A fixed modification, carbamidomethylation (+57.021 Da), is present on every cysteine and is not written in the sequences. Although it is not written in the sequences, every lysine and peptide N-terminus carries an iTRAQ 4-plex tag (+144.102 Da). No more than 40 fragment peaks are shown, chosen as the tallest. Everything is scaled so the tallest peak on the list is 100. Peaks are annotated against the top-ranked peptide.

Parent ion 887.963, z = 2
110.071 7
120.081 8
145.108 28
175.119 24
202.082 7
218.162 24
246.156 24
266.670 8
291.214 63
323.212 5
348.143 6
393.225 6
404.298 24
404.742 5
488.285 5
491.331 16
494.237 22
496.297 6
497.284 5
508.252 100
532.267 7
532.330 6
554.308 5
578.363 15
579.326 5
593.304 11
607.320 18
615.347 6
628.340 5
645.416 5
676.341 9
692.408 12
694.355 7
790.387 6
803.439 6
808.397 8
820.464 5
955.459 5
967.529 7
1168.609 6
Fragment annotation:
m/z 291.214: y1 +K
m/z 404.298: y2 +I
m/z 491.331: y3 +S
m/z 578.363: y4 +S
m/z 692.408: y5 +N
m/z 820.464: y6 +Q
m/z 967.529: y7 +F
m/z 1168.609: y9 +SN
m/z 246.156: b1 +T
m/z 393.225: b2 +F
m/z 508.252: b3 +D
m/z 607.320: b4 +V
m/z 694.355: b5 +S
m/z 808.397: b6 +N
m/z 955.459: b7 +F
m/z 803.439: y6-NH3
m/z 676.341: b5-H2O
m/z 790.387: b6-H2O
m/z 218.162: a1
m/z 579.326: a4
m/z 202.082: internal-SN
m/z 120.081: imm F
m/z 145.108: whole tag
Candidate: TFDVSNFQNSSIK, probability 99%
Chemical formula: C73[13C]6H123N19[15N]2O25
Calculated mass: 1773.9141 Da
Share of listed intensity explained: 75%
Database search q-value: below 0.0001

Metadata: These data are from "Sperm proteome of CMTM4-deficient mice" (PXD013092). Species: Mus musculus. Experimental condition: material: sperm; itraq mix: Cmtm4 knockout and wild type. The digestion used trypsin. Acquired on Q Exactive.